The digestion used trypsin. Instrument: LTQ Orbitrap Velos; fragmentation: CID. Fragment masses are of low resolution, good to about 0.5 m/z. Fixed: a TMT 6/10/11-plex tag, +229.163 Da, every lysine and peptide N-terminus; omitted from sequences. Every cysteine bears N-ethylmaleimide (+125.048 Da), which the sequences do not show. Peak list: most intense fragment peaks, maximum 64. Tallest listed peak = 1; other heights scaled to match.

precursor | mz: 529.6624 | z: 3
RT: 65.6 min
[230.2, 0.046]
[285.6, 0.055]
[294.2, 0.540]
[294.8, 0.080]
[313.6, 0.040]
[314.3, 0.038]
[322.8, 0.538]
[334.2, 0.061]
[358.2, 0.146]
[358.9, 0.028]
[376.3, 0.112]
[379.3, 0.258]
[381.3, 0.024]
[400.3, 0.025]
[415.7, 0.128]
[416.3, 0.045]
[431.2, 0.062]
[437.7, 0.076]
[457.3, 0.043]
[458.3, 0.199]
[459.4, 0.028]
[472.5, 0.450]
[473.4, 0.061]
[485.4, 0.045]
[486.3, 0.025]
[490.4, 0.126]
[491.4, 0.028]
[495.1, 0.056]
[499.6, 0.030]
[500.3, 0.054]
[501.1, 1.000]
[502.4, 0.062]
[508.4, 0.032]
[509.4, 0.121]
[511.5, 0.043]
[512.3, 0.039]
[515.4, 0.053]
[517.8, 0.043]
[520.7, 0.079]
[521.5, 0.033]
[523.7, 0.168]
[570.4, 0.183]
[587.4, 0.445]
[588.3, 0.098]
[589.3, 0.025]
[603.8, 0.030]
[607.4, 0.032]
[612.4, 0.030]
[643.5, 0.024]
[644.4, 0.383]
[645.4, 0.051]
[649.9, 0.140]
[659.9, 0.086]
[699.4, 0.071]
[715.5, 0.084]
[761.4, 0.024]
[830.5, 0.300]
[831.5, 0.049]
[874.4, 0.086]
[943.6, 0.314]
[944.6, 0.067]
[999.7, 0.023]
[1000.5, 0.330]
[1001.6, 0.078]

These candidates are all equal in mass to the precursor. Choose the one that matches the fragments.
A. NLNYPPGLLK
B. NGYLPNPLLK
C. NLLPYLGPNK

C, that is, NLLPYLGPNK. The counts of b and y ions that match are 5 for A, 3 for B and 13 for C.

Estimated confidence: 99%
Assignments: [(376.3, "y1"), (490.4, "y2"), (587.4, "y3"), (294.2, "y3^2+"), (644.4, "y4"), (322.8, "y4^2+"), (379.3, "y5^2+"), (509.4, "y7^2+"), (457.3, "b2"), (570.4, "b3"), (830.5, "b5"), (415.7, "b5^2+"), (943.6, "b6"), (472.5, "b6^2+"), (1000.5, "b7"), (501.1, "b7^2+"), (358.2, "y1-H2O"), (523.7, "p-H2O^3+"), (491.4, "y2 13C"), (588.3, "y3 13C"), (645.4, "y4 13C"), (831.5, "b5 13C"), (944.6, "b6 13C"), (1001.6, "b7 13C")]